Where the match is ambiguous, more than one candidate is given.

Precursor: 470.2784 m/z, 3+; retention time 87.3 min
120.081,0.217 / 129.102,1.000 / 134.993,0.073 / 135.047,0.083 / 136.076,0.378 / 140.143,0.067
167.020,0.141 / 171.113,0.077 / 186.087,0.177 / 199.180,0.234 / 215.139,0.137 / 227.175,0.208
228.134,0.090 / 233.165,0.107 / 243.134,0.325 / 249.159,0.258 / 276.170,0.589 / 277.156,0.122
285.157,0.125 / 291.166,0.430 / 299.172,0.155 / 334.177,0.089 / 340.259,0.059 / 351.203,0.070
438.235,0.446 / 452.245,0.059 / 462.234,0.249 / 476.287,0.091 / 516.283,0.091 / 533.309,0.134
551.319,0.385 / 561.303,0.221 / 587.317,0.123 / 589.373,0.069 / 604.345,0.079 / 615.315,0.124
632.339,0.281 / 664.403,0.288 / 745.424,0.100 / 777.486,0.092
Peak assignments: 291.166 is y3 +KSG | 438.235 is y4 +F | 551.319 is y5 +L | 664.403 is y6 +L | 777.486 is y7 +I | 277.156 is b2 +YL | 334.177 is b3 +G | 462.234 is b4 +Q | 561.303 is b5 +V | 632.339 is b6 +A | 745.424 is b7 +I | 533.309 is y5-H2O | 615.315 is b6-NH3 | 249.159 is a2 | 604.345 is a6 | 171.113 is LG internal | 186.087 is GQ internal | 199.180 is IL-CO internal | 227.175 is IL internal | 228.134 is QV internal | 276.170 is FK internal | 285.157 is GQV internal | 299.172 is LGQ internal | 340.259 is ILL internal | 476.287 is LFKS internal | 120.081 is imm(F) | 136.076 is imm(Y)
Proposed sequence: YLGQVAILLFKSG
Estimated probability: 0.99
Mods: none; Chemical formula: C68H109N15O17; Calculated monoisotopic mass: 1407.8126 Da; Bonds covered: 9 of 12; Precursor neutral mass: 1407.813 Da

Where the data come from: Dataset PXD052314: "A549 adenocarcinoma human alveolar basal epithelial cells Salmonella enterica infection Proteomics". Species listed for the study: Escherichia coli and Homo sapiens. Sample details: strain: A549; material: cells. Sample preparation did not include digestion with a protease. Fragmentation by HCD; spectra measured on Orbitrap Exploris 480.